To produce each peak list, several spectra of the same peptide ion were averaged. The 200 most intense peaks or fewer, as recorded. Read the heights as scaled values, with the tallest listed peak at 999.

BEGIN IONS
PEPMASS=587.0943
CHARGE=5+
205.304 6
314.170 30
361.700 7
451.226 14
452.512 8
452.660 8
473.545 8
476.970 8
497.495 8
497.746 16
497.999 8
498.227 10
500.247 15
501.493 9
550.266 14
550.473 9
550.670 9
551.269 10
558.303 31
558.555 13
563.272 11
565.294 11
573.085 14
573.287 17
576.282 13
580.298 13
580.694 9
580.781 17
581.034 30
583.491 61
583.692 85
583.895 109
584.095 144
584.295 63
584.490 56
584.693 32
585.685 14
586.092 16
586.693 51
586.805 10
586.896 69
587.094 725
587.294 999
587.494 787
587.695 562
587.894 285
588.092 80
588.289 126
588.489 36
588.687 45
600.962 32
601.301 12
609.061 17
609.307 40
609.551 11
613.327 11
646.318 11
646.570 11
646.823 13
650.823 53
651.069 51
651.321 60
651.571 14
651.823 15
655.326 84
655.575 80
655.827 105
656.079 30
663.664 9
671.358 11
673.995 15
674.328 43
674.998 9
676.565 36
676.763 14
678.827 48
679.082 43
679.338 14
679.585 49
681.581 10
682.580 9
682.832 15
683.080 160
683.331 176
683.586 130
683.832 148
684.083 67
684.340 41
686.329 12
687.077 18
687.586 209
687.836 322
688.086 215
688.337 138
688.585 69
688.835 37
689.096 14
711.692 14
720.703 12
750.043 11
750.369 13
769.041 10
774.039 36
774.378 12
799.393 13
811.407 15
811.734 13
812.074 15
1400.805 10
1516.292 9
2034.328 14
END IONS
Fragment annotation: 565.294 [y9(2+)], 673.995 [y15(3+)], 711.692 [y16(3+)], 750.043 [y17(3+)], 811.407 [y19(3+)], 550.266 [y21(5+)], 314.170 [b3], 500.247 [b4], 613.327 [b5], 799.393 [b7], 583.491 [prec-H2O(5+)], 583.692 [prec-NH3(5+)], 587.094 [prec(5+)], 550.473 [y21(5+) 13C], 550.670 [y21(5+) 13C2], 583.895 [prec-NH3(5+) 13C], 584.095 [prec-NH3(5+) 13C2], 584.295 [prec-NH3(5+) 13C3], 587.294 [prec(5+) 13C], 587.494 [prec(5+) 13C2], 587.695 [prec(5+) 13C3], 750.369 [y17(3+) 13C], 811.734 [y19(3+) 13C], 812.074 [y19(3+) 13C2]
Top candidate: ALEWLADIWW(ox)DDK(ox)KHYNPSLKDR, probability 0.35; or ALEWLADIW(ox)WDDK(ox)KHYNPSLKDR, probability 0.30; or ALEWLADIWWDDK(ox)KH(ox)YNPSLKDR, probability 0.15; or ALEWLADIWWDDK(ox)KHYNP(ox)SLKDR, probability 0.05
The site of the modification is ambiguous.

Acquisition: Note that fragmentation was by HCD.